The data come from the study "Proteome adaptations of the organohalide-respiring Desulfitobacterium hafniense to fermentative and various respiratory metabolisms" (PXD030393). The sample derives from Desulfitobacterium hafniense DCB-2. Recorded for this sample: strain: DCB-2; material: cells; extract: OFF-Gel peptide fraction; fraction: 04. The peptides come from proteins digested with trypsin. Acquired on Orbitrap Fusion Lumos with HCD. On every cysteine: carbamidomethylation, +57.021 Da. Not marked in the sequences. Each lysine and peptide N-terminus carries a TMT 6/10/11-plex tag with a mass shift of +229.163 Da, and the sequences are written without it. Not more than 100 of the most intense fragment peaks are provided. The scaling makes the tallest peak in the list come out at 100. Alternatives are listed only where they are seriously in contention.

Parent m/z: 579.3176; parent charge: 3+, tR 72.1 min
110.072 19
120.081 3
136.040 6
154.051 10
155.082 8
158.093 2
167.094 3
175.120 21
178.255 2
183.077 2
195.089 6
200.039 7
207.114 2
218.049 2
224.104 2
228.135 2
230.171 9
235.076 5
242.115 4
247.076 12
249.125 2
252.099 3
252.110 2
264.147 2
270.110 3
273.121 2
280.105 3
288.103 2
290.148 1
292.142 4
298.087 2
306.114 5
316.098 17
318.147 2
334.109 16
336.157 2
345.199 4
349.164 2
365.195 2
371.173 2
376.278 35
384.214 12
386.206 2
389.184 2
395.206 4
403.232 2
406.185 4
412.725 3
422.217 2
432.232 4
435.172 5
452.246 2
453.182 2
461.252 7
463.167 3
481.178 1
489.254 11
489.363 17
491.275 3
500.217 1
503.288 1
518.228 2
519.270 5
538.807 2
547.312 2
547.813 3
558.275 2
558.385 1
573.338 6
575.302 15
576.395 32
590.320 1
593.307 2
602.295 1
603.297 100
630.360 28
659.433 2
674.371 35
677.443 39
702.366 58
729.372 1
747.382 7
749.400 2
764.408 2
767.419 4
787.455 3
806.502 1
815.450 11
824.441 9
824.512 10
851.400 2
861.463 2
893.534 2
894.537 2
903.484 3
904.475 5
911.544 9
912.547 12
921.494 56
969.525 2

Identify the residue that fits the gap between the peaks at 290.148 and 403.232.
Taking the difference yields 113.084, in agreement with leucine or isoleucine (L/I), residue mass 113.084.

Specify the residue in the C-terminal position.
Arginine, i.e. R.

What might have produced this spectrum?
DSGNVIPGHGGILDR (99%)

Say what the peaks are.
Imm-H (110.072), internal PG (155.082), y1-NH3 (158.093), internal GH-CO (167.094), y1 (175.120), internal GH (195.089), internal GGI (228.135), intact tag (230.171), internal GHG (252.110), y2-NH3 (273.121), y2 (290.148), internal PGH (292.142), b1 (345.199), internal PGHG (349.164), internal HGGI (365.195), y7++ (384.214), y3-NH3 (386.206), y3 (403.232), internal PGHGG (406.185), y8++ (412.725), b2 (432.232), y9-H2O++ (452.246), y9++ (461.252), b3 (489.254), internal PGHGGI (519.270), y5 (573.338), a4 (575.302), b4 (603.297), y6 (630.360), a5 (674.371), b5 (702.366), y7 (767.419), a6 (787.455), b6 (815.450), y8 (824.441), y9-H2O (903.484), y9-NH3 (904.475), y9 (921.494), b8 (969.525)

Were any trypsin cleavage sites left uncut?
No, none.